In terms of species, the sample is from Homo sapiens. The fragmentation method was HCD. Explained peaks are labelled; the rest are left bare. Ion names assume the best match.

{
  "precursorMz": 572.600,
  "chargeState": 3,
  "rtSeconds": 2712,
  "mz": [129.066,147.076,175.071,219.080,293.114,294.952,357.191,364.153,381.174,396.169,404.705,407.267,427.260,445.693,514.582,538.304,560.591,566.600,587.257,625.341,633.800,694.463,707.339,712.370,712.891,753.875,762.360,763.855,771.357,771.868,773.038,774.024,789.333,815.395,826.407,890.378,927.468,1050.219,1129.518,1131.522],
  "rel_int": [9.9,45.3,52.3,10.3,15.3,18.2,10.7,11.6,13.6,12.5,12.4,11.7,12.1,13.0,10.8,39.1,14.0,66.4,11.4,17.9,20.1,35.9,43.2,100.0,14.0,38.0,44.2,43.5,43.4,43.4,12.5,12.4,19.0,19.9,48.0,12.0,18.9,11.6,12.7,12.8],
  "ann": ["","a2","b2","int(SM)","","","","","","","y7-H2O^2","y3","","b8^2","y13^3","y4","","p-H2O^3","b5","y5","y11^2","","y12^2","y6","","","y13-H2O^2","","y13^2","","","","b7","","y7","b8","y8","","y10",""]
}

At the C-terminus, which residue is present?
K (lysine).

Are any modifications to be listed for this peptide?
No.

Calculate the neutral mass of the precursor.
The value is 1714.778 Da, the product of (m/z − 1.00728) and 3.

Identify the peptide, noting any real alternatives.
{"SSQFHMATNSSMFLK": "99%"}